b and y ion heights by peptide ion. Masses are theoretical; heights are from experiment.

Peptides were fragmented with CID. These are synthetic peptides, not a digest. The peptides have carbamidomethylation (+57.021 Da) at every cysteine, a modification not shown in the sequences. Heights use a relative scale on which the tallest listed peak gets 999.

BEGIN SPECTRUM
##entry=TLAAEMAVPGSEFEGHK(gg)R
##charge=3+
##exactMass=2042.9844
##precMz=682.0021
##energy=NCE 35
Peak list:
215.139 = 50 [b2]
286.176 = 50 [b3]
357.213 = 40 [b4]
417.257 = 10 [y2]
444.228 = 10 [y6^2+]
486.256 = 50 [b5]
508.749 = 90 [y7^2+]
552.265 = 50 [y8^2+]
554.316 = 10 [y3]
580.776 = 50 [y9^2+]
611.337 = 80 [y4]
617.296 = 60 [b6]
629.302 = 330 [y10^2+]
714.355 = 220 [y12^2+]
740.380 = 10 [y5]
779.875 = 230 [y13^2+]
787.402 = 60 [b8]
844.396 = 410 [y14^2+]
879.915 = 410 [y15^2+]
884.455 = 20 [b9]
887.448 = 30 [y6]
915.434 = 999 [y16^2+]
935.444 = 20 [b17^2+]
941.476 = 10 [b10]
END SPECTRUM

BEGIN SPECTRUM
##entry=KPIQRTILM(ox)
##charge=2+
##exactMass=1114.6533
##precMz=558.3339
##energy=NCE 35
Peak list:
166.053 = 122 [y1]
226.155 = 122 [b2]
279.137 = 184 [y2]
339.239 = 61 [b3]
392.221 = 20 [y3]
419.269 = 102 [b7^2+]
445.760 = 41 [y7^2+]
467.298 = 143 [b4]
475.811 = 877 [b8^2+]
493.269 = 82 [y4]
494.286 = 999 [y8^2+]
623.399 = 41 [b5]
649.370 = 122 [y5]
724.446 = 41 [b6]
777.429 = 449 [y6]
837.531 = 163 [b7]
890.513 = 347 [y7]
950.615 = 204 [b8]
987.566 = 652 [y8]
END SPECTRUM

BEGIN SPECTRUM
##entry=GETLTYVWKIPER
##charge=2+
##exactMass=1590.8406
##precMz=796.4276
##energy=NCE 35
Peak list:
401.203 = 666 [b4]
514.298 = 583 [y4]
596.330 = 166 [y9^2+]
642.393 = 416 [y5]
652.872 = 166 [y10^2+]
703.396 = 416 [y11^2+]
764.383 = 666 [b7]
767.917 = 166 [y12^2+]
828.473 = 916 [y6]
927.541 = 583 [y7]
950.462 = 83 [b8]
1090.604 = 500 [y8]
1191.641 = 999 [b10]
1417.736 = 166 [b12]
END SPECTRUM

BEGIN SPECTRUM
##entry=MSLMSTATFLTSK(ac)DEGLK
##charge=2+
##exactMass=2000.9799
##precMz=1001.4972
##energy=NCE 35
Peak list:
317.218 = 60 [y3]
332.164 = 30 [b3]
446.261 = 80 [y4]
463.204 = 40 [b4]
516.782 = 10 [y9^2+]
550.236 = 20 [b5]
561.288 = 210 [y5]
640.840 = 20 [y11^2+]
651.284 = 50 [b6]
676.359 = 40 [y12^2+]
721.357 = 20 [b13^2+]
722.321 = 60 [b7]
731.393 = 290 [y6]
770.399 = 20 [y14^2+]
778.870 = 20 [b14^2+]
818.425 = 779 [y7]
823.369 = 70 [b8]
835.919 = 50 [y15^2+]
843.392 = 50 [b15^2+]
871.902 = 20 [b16^2+]
892.461 = 80 [y16^2+]
919.473 = 999 [y8]
928.444 = 50 [b17^2+]
935.977 = 90 [y17^2+]
970.437 = 250 [b9]
1032.557 = 869 [y9]
1083.521 = 160 [b10]
1179.626 = 589 [y10]
1184.569 = 120 [b11]
1271.601 = 50 [b12]
1280.673 = 899 [y11]
1351.710 = 290 [y12]
1441.707 = 50 [b13]
1452.758 = 200 [y13]
1539.790 = 260 [y14]
1556.734 = 100 [b14]
1670.831 = 60 [y15]
1685.776 = 110 [b15]
1742.798 = 40 [b16]
1855.882 = 90 [b17]
END SPECTRUM

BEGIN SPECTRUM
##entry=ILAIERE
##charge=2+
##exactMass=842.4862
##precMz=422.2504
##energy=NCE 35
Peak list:
227.175 = 390 [b2]
298.213 = 100 [b3]
304.162 = 20 [y2]
348.724 = 20 [b6^2+]
365.708 = 10 [y6^2+]
411.297 = 50 [b4]
433.204 = 110 [y3]
546.288 = 150 [y4]
617.325 = 999 [y5]
696.440 = 20 [b6]
730.409 = 50 [y6]
END SPECTRUM

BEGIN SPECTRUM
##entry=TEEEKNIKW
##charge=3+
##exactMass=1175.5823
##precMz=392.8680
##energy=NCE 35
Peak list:
205.097 = 80 [y1]
231.098 = 260 [b2]
280.663 = 20 [y4^2+]
309.142 = 10 [b5^2+]
333.192 = 70 [y2]
344.711 = 40 [y5^2+]
360.140 = 40 [b3]
366.164 = 90 [b6^2+]
409.232 = 120 [y6^2+]
446.276 = 50 [y3]
473.753 = 999 [y7^2+]
486.753 = 40 [b8^2+]
489.183 = 20 [b4]
538.275 = 410 [y8^2+]
560.319 = 70 [y4]
617.278 = 20 [b5]
844.405 = 20 [b7]
END SPECTRUM

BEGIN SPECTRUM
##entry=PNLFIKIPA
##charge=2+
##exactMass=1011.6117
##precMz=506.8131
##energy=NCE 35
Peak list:
187.108 = 659 [y2]
212.103 = 400 [b2]
300.192 = 170 [y3]
325.187 = 360 [b3]
357.221 = 20 [b6^2+]
401.265 = 10 [y7^2+]
413.763 = 70 [b7^2+]
428.287 = 280 [y4]
458.287 = 40 [y8^2+]
462.289 = 300 [b8^2+]
472.255 = 200 [b4]
541.371 = 340 [y5]
585.340 = 120 [b5]
688.439 = 509 [y6]
713.434 = 240 [b6]
801.523 = 230 [y7]
826.519 = 999 [b7]
915.566 = 70 [y8]
END SPECTRUM

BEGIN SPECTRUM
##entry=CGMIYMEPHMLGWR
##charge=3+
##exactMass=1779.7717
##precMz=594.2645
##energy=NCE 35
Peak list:
218.059 = 60 [b2]
331.676 = 20 [y5^2+]
349.100 = 390 [b3]
400.205 = 40 [y6^2+]
418.220 = 40 [y3]
448.732 = 260 [y7^2+]
462.184 = 120 [b4]
513.253 = 90 [y8^2+]
531.304 = 80 [y4]
560.225 = 40 [b9^2+]
578.773 = 310 [y9^2+]
625.247 = 50 [b5]
660.305 = 999 [y10^2+]
662.344 = 130 [y5]
682.287 = 30 [b11^2+]
710.798 = 20 [b12^2+]
716.847 = 669 [y11^2+]
756.288 = 40 [b6]
782.367 = 290 [y12^2+]
799.403 = 20 [y6]
803.837 = 20 [b13^2+]
810.878 = 50 [y13^2+]
885.330 = 50 [b7]
896.456 = 90 [y7]
1025.499 = 10 [y8]
END SPECTRUM

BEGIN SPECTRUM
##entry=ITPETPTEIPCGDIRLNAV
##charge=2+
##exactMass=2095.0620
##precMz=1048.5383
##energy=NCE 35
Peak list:
441.234 = 30 [b4]
542.282 = 60 [b5]
572.352 = 60 [y5]
685.436 = 170 [y6]
740.383 = 10 [b7]
777.901 = 50 [y14^2+]
800.462 = 10 [y7]
828.425 = 110 [y15^2+]
840.917 = 10 [b15^2+]
857.484 = 30 [y8]
869.425 = 80 [b8]
897.459 = 10 [b16^2+]
941.472 = 999 [y17^2+]
954.480 = 40 [b17^2+]
982.509 = 370 [b9]
989.999 = 100 [b18^2+]
991.996 = 80 [y18^2+]
1017.515 = 20 [y9]
1114.567 = 949 [y10]
1227.651 = 120 [y11]
1356.694 = 20 [y12]
1411.641 = 40 [b13]
1457.742 = 10 [y13]
1524.725 = 20 [b14]
1554.794 = 260 [y14]
1655.842 = 50 [y15]
1793.910 = 10 [b16]
1881.938 = 10 [y17]
END SPECTRUM

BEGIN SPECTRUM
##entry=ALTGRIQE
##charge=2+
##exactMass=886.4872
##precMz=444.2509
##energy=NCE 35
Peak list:
148.060 = 120 [y1]
185.128 = 260 [b2]
276.119 = 60 [y2]
286.176 = 120 [b3]
301.666 = 20 [y5^2+]
343.198 = 100 [b4]
352.190 = 529 [y6^2+]
370.724 = 130 [b7^2+]
389.203 = 40 [y3]
408.732 = 150 [y7^2+]
499.299 = 40 [b5]
545.304 = 20 [y4]
602.326 = 170 [y5]
612.383 = 90 [b6]
703.373 = 999 [y6]
740.441 = 340 [b7]
816.457 = 20 [y7]
END SPECTRUM

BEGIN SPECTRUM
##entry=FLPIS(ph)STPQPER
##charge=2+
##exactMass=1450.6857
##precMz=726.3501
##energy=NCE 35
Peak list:
261.160 = 20 [b2]
358.213 = 10 [b3]
401.214 = 130 [y3]
471.297 = 20 [b4]
529.273 = 30 [y4]
547.748 = 460 [y9^2+]
596.274 = 999 [y10^2+]
626.326 = 170 [y5]
652.816 = 40 [y11^2+]
814.405 = 30 [y7]
826.375 = 20 [b7]
981.404 = 40 [y8]
1051.486 = 40 [b9]
1094.488 = 10 [y9]
1191.541 = 50 [y10]
END SPECTRUM

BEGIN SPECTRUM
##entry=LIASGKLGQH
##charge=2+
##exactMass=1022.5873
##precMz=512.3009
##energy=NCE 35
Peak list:
156.077 = 50 [y1]
227.175 = 220 [b2]
298.213 = 70 [b3]
320.182 = 20 [y6^2+]
341.157 = 50 [y3]
363.698 = 50 [y7^2+]
385.245 = 30 [b4]
399.217 = 739 [y8^2+]
434.766 = 70 [b9^2+]
442.266 = 20 [b5]
454.241 = 80 [y4]
455.759 = 160 [y9^2+]
570.361 = 30 [b6]
582.336 = 40 [y5]
639.357 = 180 [y6]
683.445 = 70 [b7]
726.389 = 280 [y7]
740.466 = 20 [b8]
797.426 = 999 [y8]
868.525 = 160 [b9]
END SPECTRUM

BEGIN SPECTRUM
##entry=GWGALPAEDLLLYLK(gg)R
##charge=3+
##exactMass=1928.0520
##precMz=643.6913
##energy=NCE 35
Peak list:
244.108 = 230 [b2]
301.130 = 60 [b3]
372.167 = 100 [b4]
403.748 = 10 [y5^2+]
417.257 = 70 [y2]
460.290 = 10 [y6^2+]
485.251 = 220 [b5]
530.341 = 60 [y3]
693.404 = 120 [y4]
722.912 = 709 [y11^2+]
779.454 = 310 [y12^2+]
806.488 = 60 [y5]
814.972 = 90 [y13^2+]
843.483 = 999 [y14^2+]
919.572 = 10 [y6]
1123.578 = 20 [b11]
END SPECTRUM